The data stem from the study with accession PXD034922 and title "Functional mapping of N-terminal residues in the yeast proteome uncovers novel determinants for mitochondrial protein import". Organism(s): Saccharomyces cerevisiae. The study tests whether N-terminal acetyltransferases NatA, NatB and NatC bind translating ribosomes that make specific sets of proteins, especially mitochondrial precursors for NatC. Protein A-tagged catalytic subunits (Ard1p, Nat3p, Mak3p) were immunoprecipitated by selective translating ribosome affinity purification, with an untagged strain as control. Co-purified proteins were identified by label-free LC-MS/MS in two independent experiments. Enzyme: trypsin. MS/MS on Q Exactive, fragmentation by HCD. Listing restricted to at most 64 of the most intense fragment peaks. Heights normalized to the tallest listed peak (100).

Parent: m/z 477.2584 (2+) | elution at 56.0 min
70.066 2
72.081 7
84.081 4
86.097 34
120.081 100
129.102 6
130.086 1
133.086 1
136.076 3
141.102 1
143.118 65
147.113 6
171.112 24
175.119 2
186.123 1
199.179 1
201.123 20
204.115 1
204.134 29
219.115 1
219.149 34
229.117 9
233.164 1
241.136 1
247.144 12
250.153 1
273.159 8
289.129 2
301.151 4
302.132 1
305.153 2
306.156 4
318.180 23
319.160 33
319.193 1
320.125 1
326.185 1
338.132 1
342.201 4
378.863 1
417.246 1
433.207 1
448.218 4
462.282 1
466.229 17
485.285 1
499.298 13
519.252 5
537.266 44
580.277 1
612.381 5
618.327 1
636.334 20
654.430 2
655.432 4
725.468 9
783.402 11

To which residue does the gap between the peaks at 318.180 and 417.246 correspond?
Gap 99.066: valine (V), residue mass 99.068.

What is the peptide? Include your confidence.
1) GLFVAFN(deam)GK	firm

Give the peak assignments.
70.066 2 unassigned
72.081 7 V immonium
84.081 4 K-NH3 immonium
86.097 34 L/I immonium
120.081 100 F immonium
129.102 6 y1-H2O
130.086 1 y1-NH3
133.086 1 unassigned
136.076 3 unassigned
141.102 1 unassigned
143.118 65 a2
147.113 6 y1
171.112 24 b2
175.119 2 unassigned
186.123 1 y2-H2O
199.179 1 unassigned
201.123 20 unassigned
204.115 1 unassigned
204.134 29 y2
219.115 1 int(AF)
219.149 34 int(FV-CO)
229.117 9 unassigned
233.164 1 unassigned
241.136 1 unassigned
247.144 12 int(FV)
250.153 1 unassigned
273.159 8 unassigned
289.129 2 unassigned
301.151 4 y3-H2O
302.132 1 y3-NH3
305.153 2 unassigned
306.156 4 unassigned
318.180 23 b3
319.160 33 y3
319.193 1 unassigned
320.125 1 int(FN(deam)G)
326.185 1 unassigned
338.132 1 unassigned
342.201 4 unassigned
378.863 1 unassigned
417.246 1 b4
433.207 1 int(VAFN(deam))
448.218 4 y4-H2O
462.282 1 unassigned
466.229 17 y4
485.285 1 unassigned
499.298 13 unassigned
519.252 5 unassigned
537.266 44 y5
580.277 1 unassigned
612.381 5 unassigned
618.327 1 unassigned
636.334 20 y6
654.430 2 unassigned
655.432 4 unassigned
725.468 9 unassigned
783.402 11 y7

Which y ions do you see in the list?
y1, y2, y3, y4, y5, y6 and y7.

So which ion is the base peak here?
Ion: F immonium. m/z: 120.081. Corresponds to the immonium ion of phenylalanine.

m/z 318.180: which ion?
For m/z 318.180, the assignment is b3: the first 3 residues (GLF), charge 1+.

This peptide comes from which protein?
rRNA biogenesis protein RRP5 (RRP5, Q05022), residues 808 to 816.